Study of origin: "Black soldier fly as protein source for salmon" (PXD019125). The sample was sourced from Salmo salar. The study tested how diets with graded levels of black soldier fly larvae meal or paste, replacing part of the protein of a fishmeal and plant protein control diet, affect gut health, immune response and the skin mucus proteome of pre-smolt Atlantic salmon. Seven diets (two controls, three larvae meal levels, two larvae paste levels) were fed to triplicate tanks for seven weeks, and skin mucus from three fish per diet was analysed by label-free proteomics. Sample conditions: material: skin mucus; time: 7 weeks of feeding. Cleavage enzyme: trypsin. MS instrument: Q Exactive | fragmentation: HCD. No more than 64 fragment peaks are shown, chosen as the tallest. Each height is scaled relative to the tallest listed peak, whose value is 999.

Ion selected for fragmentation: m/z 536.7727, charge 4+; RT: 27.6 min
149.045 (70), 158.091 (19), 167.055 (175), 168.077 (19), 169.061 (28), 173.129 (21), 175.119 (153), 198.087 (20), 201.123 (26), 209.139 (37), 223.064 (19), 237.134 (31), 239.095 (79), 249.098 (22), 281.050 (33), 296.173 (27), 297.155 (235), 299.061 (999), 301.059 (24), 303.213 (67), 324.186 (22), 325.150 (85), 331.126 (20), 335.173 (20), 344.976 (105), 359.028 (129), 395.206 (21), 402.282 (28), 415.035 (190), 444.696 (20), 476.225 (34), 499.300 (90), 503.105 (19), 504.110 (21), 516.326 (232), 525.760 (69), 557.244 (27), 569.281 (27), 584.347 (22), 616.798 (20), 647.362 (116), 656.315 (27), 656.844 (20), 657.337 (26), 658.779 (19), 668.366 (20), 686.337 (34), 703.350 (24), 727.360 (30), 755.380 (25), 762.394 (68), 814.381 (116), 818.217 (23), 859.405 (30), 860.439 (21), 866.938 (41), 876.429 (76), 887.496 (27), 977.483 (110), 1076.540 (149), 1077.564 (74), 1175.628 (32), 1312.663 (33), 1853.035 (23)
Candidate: QGGVASGFQHVVTNDMNVKR, 0.99
PTMs: none
Molecular formula: C90H146N30O29S
Error: +1.1 ppm
Bonds covered: 11 of 19
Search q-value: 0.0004
Organism: Salmo salar
Stretches of unproven order: Q1-Q9
Fragment assignments: y1 (175.119) | y2 (303.213) | y3 (402.282) | y4 (516.326) | y5 (647.362) | y5++ (324.186) | y6 (762.394) | y7 (876.429) | y8 (977.483) | y9 (1076.540) | y10 (1175.628) | y11 (1312.663) | y11++ (656.844) | y4-NH3 (499.300) | y7-NH3 (859.405) | b2-H2O (168.077) | b2-NH3 (169.061) | b4-NH3 (325.150) | b5-H2O (395.206) | b8-H2O (686.337) | b9-H2O (814.381) | b10-H2O++ (476.225) | b11-H2O++ (525.760) | a2 (158.091) | internal TND (331.126)